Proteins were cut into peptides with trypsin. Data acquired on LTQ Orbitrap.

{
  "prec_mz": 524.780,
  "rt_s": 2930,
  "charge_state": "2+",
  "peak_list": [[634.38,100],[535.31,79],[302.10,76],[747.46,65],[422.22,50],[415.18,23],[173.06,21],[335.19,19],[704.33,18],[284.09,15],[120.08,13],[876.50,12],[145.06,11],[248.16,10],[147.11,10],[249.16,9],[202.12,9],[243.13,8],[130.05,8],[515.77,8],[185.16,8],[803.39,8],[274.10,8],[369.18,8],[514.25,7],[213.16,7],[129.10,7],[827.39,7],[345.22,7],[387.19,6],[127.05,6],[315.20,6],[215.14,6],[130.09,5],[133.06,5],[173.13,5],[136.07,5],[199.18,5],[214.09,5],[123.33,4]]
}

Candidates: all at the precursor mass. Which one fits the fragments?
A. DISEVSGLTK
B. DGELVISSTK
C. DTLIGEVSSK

(B)

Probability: 99%
Fragment ions: y1-H2O (129.10), y1-NH3 (130.09), a2 (145.06), y1 (147.11), b2 (173.06), internal LV-CO (185.16), internal LV (213.16), internal EL-CO (215.14), internal EL (243.13), y2 (248.16), a3 (274.10), b3-H2O (284.09), b3 (302.10), y3 (335.19), a4 (387.19), b4 (415.18), y4 (422.22), b5 (514.25), p-H2O++ (515.77), y5 (535.31), y6 (634.38), y7 (747.46), y8 (876.50)